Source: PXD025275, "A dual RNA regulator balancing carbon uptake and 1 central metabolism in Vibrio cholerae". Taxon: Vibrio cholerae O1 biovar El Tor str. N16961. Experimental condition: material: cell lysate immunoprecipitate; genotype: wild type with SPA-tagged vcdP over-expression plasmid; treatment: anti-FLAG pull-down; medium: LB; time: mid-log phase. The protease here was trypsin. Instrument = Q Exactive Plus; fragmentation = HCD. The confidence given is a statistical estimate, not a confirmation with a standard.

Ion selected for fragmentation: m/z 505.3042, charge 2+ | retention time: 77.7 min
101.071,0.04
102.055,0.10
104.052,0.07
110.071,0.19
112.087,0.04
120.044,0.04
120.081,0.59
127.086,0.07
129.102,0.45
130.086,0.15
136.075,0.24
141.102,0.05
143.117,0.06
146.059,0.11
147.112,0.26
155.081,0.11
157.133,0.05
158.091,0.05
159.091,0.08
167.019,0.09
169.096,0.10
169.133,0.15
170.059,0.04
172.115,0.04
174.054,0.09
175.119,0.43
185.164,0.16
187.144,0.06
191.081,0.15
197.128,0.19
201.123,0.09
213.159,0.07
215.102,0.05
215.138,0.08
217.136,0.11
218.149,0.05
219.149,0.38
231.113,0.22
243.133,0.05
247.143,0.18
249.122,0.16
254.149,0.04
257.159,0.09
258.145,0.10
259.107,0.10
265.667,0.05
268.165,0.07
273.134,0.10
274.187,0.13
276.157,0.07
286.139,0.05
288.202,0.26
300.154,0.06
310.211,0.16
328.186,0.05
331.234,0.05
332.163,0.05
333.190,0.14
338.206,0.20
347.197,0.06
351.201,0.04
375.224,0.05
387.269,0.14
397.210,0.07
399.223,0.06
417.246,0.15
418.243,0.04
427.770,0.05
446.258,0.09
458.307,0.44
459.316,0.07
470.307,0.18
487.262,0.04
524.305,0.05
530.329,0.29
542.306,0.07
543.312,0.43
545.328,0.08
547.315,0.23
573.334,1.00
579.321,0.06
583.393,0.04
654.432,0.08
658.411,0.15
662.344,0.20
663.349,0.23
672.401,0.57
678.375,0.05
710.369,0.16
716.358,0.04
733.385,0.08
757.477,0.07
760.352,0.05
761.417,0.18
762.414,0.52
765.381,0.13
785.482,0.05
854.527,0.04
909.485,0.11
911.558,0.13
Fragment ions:
175.119	y1
274.187	y2
387.269	y3
458.307	y4
573.334	y5
672.401	y6
785.482	y7
338.206	b3
158.091	y1-NH3
257.159	y2-NH3
197.128	a2
310.211	a3
286.139	internal VDA
300.154	internal DAI
328.186	internal IVD
399.223	internal IVDA
101.071	immonium Q
112.087	immonium R-NH3
Putative peptide: [Gln->pyro-Glu]-QLIVDAIVR 0.99
PTMs: cyclisation to pyroglutamate on the N-terminus | Formula: C46H80N12O13 | Bonds covered: 7 of 8 | From protein: CRM domain-containing protein (VC_0635, Q9KU88) | Location: 60-68 | Protein's organism: Vibrio cholerae | Order not shown by the fragments: Q1-L2